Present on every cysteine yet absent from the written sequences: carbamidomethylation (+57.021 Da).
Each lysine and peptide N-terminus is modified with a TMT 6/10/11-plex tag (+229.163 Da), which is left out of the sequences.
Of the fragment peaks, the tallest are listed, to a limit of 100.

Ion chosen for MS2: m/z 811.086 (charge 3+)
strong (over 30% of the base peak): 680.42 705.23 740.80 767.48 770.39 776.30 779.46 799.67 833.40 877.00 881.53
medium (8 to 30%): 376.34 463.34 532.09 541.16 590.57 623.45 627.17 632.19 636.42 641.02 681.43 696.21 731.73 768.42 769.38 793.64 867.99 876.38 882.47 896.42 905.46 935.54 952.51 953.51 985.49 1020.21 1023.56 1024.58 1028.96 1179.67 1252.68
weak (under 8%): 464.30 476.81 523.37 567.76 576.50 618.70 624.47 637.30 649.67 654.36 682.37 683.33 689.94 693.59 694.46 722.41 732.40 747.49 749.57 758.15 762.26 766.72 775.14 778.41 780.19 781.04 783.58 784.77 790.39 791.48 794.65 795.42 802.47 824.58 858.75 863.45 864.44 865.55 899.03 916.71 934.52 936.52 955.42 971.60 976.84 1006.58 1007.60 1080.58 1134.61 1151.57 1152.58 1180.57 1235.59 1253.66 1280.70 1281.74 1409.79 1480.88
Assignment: GHVLGN[Deamidated]GSQVTQAANSGCSK, fairly confident
Chemical formula: C94[13C]8H169N29[15N]2O35S
Matched intensity: 60%
Cleavages seen: 13 of 19
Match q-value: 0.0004
Residues the ladder does not order: G1-V3, N6-Q9
Matched peaks:
376.34 y1
463.34 y2
623.45 y3
680.42 y4
767.48 y5
881.53 y6
1023.56 y8
1151.57 y9
1252.68 y10
627.17 y10++
523.37 b3
636.42 b4
693.59 b5
1080.58 b9
541.16 b9++
1179.67 b10
590.57 b10++
1280.70 b11
641.02 b11++
705.23 b12++
776.30 b14++
833.40 b15++
876.38 b16++
1028.96 b19++
863.45 y6-H2O
864.44 y6-NH3
1006.58 y8-NH3
1134.61 y9-NH3
740.80 y12++ or b13++
935.54 b8-NH3 or y7-NH3
952.51 y7 or b8
464.30 y2 M+1
624.47 y3 M+1
637.30 b4 M+1
681.43 y4 M+1
694.46 b5 M+1
768.42 y5 M+1
882.47 y6 M+1
1007.60 y8-NH3 M+1
1024.58 y8 M+1
1180.57 b10 M+1
1253.66 y10 M+1

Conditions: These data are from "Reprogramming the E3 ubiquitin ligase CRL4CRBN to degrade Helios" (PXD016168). Sample source (organism): Homo sapiens. Conditions of this sample: run type: fraction series; strain: Jurkat; material: cells; health: T-cell acute lymphoblastic leukemia cell line; time: 4 hours; tmt channels: vehicle (DMSO) x3, ALV1 1 µM, ALV2 1 µM; fraction: 22. The protein sample was treated with trypsin for digestion. Which instrument and fragmentation? Orbitrap Fusion Lumos and CID. Fragment masses are of low resolution, good to about 0.5 m/z.